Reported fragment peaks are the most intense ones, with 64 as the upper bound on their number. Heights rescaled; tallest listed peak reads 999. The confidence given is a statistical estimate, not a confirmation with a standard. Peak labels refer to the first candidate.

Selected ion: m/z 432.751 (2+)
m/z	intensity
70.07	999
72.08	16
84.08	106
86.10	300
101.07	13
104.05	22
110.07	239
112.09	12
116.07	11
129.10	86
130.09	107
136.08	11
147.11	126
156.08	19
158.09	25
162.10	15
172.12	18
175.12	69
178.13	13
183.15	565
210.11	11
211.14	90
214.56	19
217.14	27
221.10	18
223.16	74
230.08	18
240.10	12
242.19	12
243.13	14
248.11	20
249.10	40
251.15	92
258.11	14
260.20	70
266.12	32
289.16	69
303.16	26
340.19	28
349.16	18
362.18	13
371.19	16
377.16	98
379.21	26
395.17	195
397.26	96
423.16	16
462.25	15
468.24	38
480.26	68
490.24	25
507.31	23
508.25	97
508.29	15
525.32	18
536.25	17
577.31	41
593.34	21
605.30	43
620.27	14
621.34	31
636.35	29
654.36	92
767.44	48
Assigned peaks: imm P at 70.07, a2 at 183.15, imm L/I at 86.10, imm H at 110.07, int. EQH at 395.17, y1 at 147.11, y1-NH3 at 130.09, imm K-NH3 at 84.08, int. EQH-H2O at 377.16, int. IEQH at 508.25, y3 at 397.26, int. HI at 251.15, y5 at 654.36, b2 at 211.14, y1-H2O at 129.10, int. HI-CO at 223.16, y2 at 260.20, y6 at 767.44, b5 at 605.30, a5 at 577.31, b4 at 468.24, int. QH at 266.12, y5-H2O at 636.35, b3 at 340.19, b5^2 at 303.16, int. QHI at 379.21, y4-H2O at 507.31, y4 at 525.32, int. IEQ at 371.19, y4-NH3 at 508.29, int. EQ at 258.11, int. IE at 243.13, imm Q at 101.07, y2-H2O at 242.19, int. EQ-H2O at 240.10
Proposed sequence: PIEQHIK
P(correct): 0.99
Also possible: none
Share of listed intensity explained: 85%; Bonds covered: 6 of 6; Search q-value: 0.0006; Measured neutral mass: 863.487 Da

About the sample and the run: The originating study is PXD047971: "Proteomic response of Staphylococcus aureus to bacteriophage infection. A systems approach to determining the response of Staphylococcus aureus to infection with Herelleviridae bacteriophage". Sample from Staphylococcus aureus. The study asks how a phage-resistant clinical Staphylococcus aureus strain of sequence type 239 responds to infection with a Herelleviridae phage. Exponential cultures were either infected with phage vB_SauM-515A1 at MOI 10 or left uninfected for 30 min, in three biological replicates, and analysed by proteomics alongside transcriptomics. The sample: strain: SA191REV (sequence type 239); material: cells; medium: LB. Proteolysis was carried out with trypsin. Data were collected on Q Exactive HF.